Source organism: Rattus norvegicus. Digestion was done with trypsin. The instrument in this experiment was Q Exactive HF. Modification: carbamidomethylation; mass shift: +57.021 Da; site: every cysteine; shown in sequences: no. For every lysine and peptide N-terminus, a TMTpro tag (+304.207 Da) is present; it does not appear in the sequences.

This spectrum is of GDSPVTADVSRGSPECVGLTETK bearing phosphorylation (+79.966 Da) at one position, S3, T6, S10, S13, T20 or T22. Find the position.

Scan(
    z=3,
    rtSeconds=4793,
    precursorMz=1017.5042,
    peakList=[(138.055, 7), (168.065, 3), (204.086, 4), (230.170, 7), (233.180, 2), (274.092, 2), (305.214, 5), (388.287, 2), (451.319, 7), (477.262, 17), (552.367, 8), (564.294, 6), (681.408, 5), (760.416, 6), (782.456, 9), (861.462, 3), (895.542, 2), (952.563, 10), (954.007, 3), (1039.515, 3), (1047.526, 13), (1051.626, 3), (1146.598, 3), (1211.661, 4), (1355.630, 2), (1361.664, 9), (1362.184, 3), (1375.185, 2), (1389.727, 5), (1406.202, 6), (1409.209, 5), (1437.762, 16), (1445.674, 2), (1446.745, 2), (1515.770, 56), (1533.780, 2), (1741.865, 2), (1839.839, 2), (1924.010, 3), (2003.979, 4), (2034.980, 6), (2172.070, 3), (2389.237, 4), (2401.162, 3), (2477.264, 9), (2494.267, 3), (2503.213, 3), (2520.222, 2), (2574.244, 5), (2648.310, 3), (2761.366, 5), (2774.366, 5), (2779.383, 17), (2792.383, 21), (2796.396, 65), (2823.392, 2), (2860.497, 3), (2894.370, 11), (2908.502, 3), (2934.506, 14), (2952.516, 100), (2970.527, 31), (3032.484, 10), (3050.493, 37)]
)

Ion evidence (b11 at 1389.727 and b12 at 1446.745) fits S13, not S10. Fits S13, not T6: b8 at 1047.526, b11 at 1389.727 and y15 at 2003.979. It is S13, and not T20, that fits y4 at 782.456, y6 at 952.563 and y10 at 1437.762. The site turns out to be S13: GDSPVTADVSRGS(+79.97)PECVGLTETK.

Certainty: confident
Identified fragments: 451.319 = y1, 552.367 = y2, 681.408 = y3, 782.456 = y4, 895.542 = y5, 952.563 = y6, 1051.626 = y7, 1211.661 = y8, 1437.762 = y10, 2003.979 = y15, 2574.244 = y21, 477.262 = b2, 564.294 = b3, 760.416 = b5, 861.462 = b6, 1047.526 = b8, 1146.598 = b9, 1389.727 = b11, 1446.745 = b12, 1839.839 = b15, 2389.237 = y20-H3PO4, 1515.770 = b13-H3PO4, 1741.865 = b15-H3PO4, 2401.162 = b21-H3PO4, 3050.493 = parent, 305.214 = whole tag